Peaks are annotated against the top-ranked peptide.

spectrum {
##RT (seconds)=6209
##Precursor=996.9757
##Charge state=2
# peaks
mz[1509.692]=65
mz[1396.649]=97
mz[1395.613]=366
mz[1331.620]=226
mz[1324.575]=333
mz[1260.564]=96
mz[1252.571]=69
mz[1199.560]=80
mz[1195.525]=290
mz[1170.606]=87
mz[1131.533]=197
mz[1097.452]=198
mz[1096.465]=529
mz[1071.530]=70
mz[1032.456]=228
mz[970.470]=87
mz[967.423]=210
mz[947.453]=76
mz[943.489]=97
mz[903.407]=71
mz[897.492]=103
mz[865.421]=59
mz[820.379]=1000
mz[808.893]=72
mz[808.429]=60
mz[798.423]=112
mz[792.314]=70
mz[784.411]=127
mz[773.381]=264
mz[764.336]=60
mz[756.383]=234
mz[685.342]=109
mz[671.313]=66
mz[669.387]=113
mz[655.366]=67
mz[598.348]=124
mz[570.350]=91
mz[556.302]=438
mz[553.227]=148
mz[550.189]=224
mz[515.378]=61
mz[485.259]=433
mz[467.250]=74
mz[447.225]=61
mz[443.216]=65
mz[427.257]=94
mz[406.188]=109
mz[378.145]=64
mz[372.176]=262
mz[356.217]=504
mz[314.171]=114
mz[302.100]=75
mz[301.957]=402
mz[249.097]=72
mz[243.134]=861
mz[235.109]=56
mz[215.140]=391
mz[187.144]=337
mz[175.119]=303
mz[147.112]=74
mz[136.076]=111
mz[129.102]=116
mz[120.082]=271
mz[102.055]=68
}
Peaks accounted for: 102.06 imm(E) | 175.12 y1 | 215.14 a2 | 243.13 b2 | 314.17 int. ELA | 356.22 b3 | 372.18 int. ELE | 406.19 y3 | 427.26 int. LELA | 443.22 int. ELAE | 467.25 b4-H2O | 485.26 b4 | 553.23 y4 | 570.35 a5 | 598.35 b5 | 669.39 b6 | 756.38 y7-CH4SO | 798.42 b7 | 820.38 y7 | 897.49 b8 | 967.42 y8 | 1032.46 y9-CH4SO | 1096.47 y9 | 1131.53 y10-CH4SO | 1195.53 y10 | 1324.58 y11 | 1395.61 y12
Plausible peptides:
1. LELELAEVEM(+15.99)PGLM(+15.99)AC(+57.02)R (99%)
Modified residues: oxidation on M10, oxidation on M14 and carbamidomethylation on C16
Molecular formula: C83H141N21O29S3
Precursor error: +0.1 ppm
Explained intensity: 61%
Bonds covered: 12 of 16
Observed mass: 1991.937 Da

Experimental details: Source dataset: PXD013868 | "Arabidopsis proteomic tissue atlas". Sample source (organism): Arabidopsis thaliana. Sample conditions: strain: Columbia-0; genotype: wild type. The digestion used trypsin. Instrument: Q Exactive HF; fragmentation: HCD.